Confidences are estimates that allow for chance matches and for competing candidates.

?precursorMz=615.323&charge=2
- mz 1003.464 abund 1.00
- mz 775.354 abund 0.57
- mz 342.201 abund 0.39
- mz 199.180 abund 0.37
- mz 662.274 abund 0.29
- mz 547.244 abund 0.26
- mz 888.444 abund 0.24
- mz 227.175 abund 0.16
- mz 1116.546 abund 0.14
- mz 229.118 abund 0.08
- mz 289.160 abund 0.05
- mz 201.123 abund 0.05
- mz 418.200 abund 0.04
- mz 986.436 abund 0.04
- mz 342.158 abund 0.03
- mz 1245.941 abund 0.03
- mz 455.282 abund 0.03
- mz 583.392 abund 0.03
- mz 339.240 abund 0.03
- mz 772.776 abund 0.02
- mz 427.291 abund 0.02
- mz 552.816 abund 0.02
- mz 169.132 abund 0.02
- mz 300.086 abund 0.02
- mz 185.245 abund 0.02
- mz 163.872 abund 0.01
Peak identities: 289.16 y2 +NR, 418.20 y3 +E, 547.24 y4 +E, 662.27 y5 +D, 775.35 y6 +L, 888.44 y7 +I, 1003.46 y8 +D, 1116.55 y9 +L, 227.18 b2 +IL, 342.20 b3 +D, 455.28 b4 +I, 986.44 y8-17, 199.18 a2, 427.29 a4, 201.12 internal LD-28, 229.12 internal LD
Peptide: ILDILDEENR
Match confidence: 99%
Molecular formula: C52H88N14O20
Calculated mass: 1228.6299 Da
Matched intensity: 94%
Backbone bonds with an ion: 8 of 9
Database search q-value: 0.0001
Neutral mass: 1228.631 Da
Stretches of unproven order: N9-R10

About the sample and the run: Taxonomy: Homo sapiens. Conditions of this sample: strain: LS174T; material: colon epithelial cell line. Protein cleavage by trypsin. Instrument | Q Exactive. The peak lists were processed by MaxQuant, which moves fragments of known charge to their 1+ m/z.